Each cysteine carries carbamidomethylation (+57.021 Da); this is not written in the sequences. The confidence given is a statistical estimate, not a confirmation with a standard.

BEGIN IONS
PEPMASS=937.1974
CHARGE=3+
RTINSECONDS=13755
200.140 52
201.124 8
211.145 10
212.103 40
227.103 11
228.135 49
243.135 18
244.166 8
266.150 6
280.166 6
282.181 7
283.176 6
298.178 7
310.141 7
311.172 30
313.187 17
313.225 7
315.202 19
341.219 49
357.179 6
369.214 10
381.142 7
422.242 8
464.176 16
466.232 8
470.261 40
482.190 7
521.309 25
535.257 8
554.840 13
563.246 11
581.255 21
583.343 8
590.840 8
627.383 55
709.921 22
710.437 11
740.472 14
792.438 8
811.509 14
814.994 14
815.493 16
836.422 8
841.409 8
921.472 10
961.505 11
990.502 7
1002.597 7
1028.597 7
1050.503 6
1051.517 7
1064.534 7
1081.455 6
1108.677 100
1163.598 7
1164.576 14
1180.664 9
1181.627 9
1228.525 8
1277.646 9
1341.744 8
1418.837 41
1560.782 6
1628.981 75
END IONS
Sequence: [Acetyl]-NLLEVSGPETVPLPNVPSIALPSKPAK (high)
Modifications: acetylation on the N-terminus
Elemental formula: C128H213N31O39
Intensity explained: 54%
Protein: Putative charged multivesicular body protein 4B-like protein CHMP4BP1 (CHMP4BP1, P59074)
Protein's organism: Homo sapiens
Observed mass: 2808.570 Da
Residues whose order the peaks leave open: N1-V11, P12-L13, P14-V16, P17-I19, P22-K24, P25-K27
Fragment matches:
mz,ion
200.140,y(2)-H2O
201.124,y(2)-NH3
282.181,internal ALP
298.178,y(3)-NH3
311.172,internal PNV
313.187,internal PSK
315.202,y(3)
369.214,internal PSIA
422.242,internal PLPN
521.309,internal PLPNV
554.840,y(11)++
627.383,y(6)
709.921,y(14)++
740.472,y(7)
811.509,y(8)
814.994,y(16)++
815.493,y(16)++ isotope
1064.534,b(10)-H2O
1108.677,y(11)
1163.598,b(11)-H2O
1164.576,b(11)-NH3
1181.627,b(11)
1418.837,y(14)
1628.981,y(16)

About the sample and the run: The material is from Homo sapiens. Sample conditions: material: high-grade serous ovarian tumour tissue; clinical group: high-grade serous ovarian cancer. The proteins underwent trypsin digestion. Acquired with HCD fragmentation.